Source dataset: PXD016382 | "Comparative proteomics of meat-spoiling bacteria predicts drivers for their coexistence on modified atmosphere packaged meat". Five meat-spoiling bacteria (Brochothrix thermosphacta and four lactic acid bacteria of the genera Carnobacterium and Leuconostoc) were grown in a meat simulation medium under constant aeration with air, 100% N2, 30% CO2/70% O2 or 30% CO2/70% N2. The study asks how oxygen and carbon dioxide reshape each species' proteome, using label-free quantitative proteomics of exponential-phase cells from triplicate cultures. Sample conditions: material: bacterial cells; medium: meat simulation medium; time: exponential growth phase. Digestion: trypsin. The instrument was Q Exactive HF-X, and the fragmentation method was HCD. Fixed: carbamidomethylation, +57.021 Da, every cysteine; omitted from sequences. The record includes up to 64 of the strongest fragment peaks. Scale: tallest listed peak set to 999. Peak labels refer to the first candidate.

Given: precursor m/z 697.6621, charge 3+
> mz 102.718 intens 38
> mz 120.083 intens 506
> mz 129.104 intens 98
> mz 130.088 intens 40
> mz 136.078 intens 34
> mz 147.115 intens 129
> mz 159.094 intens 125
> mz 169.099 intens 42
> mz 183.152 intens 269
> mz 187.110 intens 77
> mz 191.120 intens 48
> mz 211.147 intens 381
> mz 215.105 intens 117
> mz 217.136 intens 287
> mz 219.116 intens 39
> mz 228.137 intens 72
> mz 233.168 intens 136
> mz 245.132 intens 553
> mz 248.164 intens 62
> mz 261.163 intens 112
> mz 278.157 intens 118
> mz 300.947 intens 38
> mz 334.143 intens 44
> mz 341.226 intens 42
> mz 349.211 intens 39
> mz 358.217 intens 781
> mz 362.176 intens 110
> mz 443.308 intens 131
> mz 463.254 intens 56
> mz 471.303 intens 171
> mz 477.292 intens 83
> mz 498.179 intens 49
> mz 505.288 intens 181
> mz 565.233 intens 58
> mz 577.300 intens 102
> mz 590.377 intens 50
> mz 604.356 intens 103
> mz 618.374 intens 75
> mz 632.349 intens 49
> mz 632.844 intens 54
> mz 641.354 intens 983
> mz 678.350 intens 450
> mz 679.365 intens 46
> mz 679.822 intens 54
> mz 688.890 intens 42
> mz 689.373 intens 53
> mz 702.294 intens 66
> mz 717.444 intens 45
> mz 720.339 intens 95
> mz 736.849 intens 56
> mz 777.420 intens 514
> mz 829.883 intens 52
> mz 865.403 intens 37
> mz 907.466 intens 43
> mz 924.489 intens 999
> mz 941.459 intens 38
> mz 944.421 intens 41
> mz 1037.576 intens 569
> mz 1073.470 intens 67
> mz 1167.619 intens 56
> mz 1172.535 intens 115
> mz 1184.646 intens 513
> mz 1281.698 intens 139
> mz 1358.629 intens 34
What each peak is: 120.083: imm. F; 129.104: y(1)-H2O; 130.088: y(1)-NH3; 147.115: y(1); 159.094: imm. W; 187.110: a(2); 215.105: b(2); 278.157: y(2); 362.176: b(3); 565.233: y(5); 679.822: y(12)++; 702.294: y(6); 736.849: y(13)++; 829.883: y(14)++; 865.403: y(15)++; 944.421: y(8); 1073.470: y(9); 1172.535: y(10); 1358.629: y(12)
Assignment: VDFAWNSVVEEIHGDDMK
Chance of being right: 0.99
Lower-ranked matches: -
Molecular formula: C92H135N23O31S; Theoretical neutral mass: 2089.9415 Da; Error: +11.0 ppm; Share of listed intensity explained: 18%; Bond coverage: 12 of 17; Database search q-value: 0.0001; Neutral mass: 2089.964 Da; Residues the ladder does not order: V1-D2, S7-V8, E11-I12, G14-D16
Apparently also in the isolation window: IPFLFVTNNTTK [z=2] - 211.147: b(2); 248.164: y(2); 349.211: y(3); 358.217: b(3); 463.254: y(4); 471.303: b(4); 577.300: y(5); 618.374: b(5); 678.350: y(6); 717.444: b(6); 777.420: y(7); 924.489: y(8); 1037.576: y(9); 1184.646: y(10); 1281.698: y(11)